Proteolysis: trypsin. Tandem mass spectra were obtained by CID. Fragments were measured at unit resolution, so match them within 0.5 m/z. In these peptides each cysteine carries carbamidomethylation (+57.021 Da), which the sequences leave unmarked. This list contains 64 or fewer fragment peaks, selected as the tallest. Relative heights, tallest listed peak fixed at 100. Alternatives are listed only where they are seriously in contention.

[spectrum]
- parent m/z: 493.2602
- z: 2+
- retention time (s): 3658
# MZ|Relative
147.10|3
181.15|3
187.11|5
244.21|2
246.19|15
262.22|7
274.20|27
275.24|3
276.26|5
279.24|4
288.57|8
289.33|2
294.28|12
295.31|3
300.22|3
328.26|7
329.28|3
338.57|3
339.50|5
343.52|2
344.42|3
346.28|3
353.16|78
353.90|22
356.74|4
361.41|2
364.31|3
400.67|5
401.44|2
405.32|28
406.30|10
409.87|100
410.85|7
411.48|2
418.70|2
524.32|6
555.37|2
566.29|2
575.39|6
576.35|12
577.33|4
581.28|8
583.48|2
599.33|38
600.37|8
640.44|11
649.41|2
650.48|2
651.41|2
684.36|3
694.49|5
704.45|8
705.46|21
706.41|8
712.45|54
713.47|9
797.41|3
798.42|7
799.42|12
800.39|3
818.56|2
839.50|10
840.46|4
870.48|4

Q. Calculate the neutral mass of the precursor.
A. (m/z − 1.00728) × 2 = 984.506 Da.

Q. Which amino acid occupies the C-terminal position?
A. K, lysine.

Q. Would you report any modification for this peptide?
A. No, nothing to report.

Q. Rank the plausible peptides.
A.
1) SWLHSIDK (confidence 0.95)

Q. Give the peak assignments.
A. 147.10: y1; 262.22: y2; 599.33: y5; 712.45: y6; 274.20: b2; 524.32: b4; 839.50: b7; 244.21: y2-H2O; 581.28: y5-H2O; 694.49: y6-H2O; 353.90: b6-H2O++; 246.19: a2; 600.37: y5 M+1; 713.47: y6 M+1; 840.46: b7 M+1

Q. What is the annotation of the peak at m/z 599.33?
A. m/z 599.33 is identified as y5, representing the last 5 residues (HSIDK), charge 1+.

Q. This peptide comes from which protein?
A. Formimidoylglutamase (hutG, Q6MM35, Bdellovibrio bacteriovorus), residues 2 to 9.

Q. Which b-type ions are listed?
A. b2, b4 and b7.

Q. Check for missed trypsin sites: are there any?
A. No site was missed.